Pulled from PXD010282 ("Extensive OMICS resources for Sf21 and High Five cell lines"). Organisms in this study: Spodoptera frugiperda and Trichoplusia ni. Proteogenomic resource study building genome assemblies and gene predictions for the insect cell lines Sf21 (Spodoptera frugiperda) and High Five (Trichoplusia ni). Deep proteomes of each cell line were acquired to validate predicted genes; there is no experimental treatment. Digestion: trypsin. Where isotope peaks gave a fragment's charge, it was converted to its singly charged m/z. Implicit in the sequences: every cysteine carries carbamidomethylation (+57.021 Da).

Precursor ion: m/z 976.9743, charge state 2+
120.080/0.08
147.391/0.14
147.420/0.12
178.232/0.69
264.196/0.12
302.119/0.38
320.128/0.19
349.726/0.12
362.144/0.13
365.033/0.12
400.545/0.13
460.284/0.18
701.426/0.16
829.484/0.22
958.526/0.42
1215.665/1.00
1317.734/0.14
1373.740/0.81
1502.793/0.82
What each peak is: 460.28 [y4+], 701.43 [y6+ +QL], 829.48 [y7+ +Q], 958.53 [y8+ +E], 1215.67 [y11+ +GSL], 1373.74 [y13+ +GT], 1502.79 [y14+ +E], 320.13 [b3+ +TSM], 302.12 [b3-H2O+]
Peptide call: TSMMEGTGSLEQQLATLR (highly likely, 90%)
PTMs: none
Calculated monoisotopic mass: 1951.9343 Da
Mass error: -0.1 ppm
Explained intensity: 70%
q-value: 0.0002
Taxon: Trichoplusia ni
Stretches of unproven order: T1-M3, G6-T7, G8-L10, Q13-L14, A15-R18